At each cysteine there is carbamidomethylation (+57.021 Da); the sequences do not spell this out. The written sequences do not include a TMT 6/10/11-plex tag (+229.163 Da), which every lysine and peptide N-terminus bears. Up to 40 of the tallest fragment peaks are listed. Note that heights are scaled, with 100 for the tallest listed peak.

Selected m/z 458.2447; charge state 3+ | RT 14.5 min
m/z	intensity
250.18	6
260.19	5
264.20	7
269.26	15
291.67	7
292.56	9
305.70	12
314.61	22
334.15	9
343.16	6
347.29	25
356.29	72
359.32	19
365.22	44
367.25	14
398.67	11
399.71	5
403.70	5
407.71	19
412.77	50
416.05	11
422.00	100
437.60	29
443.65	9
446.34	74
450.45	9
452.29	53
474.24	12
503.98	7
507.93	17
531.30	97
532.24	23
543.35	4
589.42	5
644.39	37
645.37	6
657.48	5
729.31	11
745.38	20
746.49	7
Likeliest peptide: HCTTLGDALR (0.99)
PTMs: only the fixed ones
Explained intensity: 60%
Residues whose order the peaks leave open: L9-R10
Fragment assignments:
b2^2+	264.20
y3	359.32
b4^2+	365.22
b1	367.25
b5-H2O^2+	412.77
b5^2+	422.00
b6^2+	450.45
parent-H2O^3+	452.29
y4	474.24
y9^2+	503.98
b7^2+	507.93
y5	531.30
y5 isotope	532.24
b8^2+	543.35
y6	644.39
y6 isotope	645.37
b4	729.31
y7	745.38
y7 isotope	746.49

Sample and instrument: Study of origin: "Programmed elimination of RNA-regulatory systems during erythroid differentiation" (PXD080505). Species listed for the study: Homo sapiens and Mus musculus. Experimental condition: material: sorted blood reticulocytes; method: TMT multiplexed, SPS-MS3 with FAIMS; fraction: BPRP fraction 01. The digesting enzyme was trypsin. MS/MS fragmentation: CID. Fragment m/z values are accurate only to about 0.5.